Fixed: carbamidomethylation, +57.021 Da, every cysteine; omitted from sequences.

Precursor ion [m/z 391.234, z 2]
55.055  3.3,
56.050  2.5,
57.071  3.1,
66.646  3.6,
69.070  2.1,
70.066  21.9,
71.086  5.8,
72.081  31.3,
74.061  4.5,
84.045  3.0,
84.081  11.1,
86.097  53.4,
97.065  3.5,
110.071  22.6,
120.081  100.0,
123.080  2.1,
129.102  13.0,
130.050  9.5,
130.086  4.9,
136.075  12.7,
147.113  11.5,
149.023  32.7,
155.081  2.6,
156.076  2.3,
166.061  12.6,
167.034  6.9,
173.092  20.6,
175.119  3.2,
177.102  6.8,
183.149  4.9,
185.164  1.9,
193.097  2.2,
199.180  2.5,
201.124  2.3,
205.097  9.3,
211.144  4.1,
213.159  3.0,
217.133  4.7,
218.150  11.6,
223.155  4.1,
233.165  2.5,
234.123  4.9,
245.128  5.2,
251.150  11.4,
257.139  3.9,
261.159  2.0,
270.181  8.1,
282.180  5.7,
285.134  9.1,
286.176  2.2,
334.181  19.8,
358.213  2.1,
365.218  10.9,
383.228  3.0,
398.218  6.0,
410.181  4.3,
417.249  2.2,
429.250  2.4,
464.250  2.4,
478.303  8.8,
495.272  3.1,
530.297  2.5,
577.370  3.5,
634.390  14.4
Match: FGVLFAK
Probability: 0.99
Modified residues: none; Formula: C40H60N8O8; Theoretical neutral mass: 780.4534 Da; Share of listed intensity explained: 52%; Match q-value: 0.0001; Source protein: GTPase-activating Rap/Ran-GAP domain-like protein 3 (Garnl3, Q3V0G7); Location: 228-234
Assignments:
mz,ion
72.081,imm(V)
84.081,imm(K-17)
86.097,imm(L/I)
120.081,imm(F)
129.102,y1-18
130.086,y1-17
147.113,y1
177.102,a2
185.164,internal-VL-28
201.124,y2-17
205.097,b2
213.159,internal-VL
218.150,y2
233.165,internal-LF-28
261.159,internal-LF
270.181,internal-GVL
365.218,y3
417.249,b4
478.303,y4
577.370,y5
634.390,y6

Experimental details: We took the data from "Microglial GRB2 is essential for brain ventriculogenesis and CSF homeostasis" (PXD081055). Species sampled: Mus musculus. Experimental condition: material: whole brain; genotype: wild type (Grb2 fl/fl control). Protease for the digest: trypsin. Fragment spectra were generated by HCD and measured on Q Exactive Plus.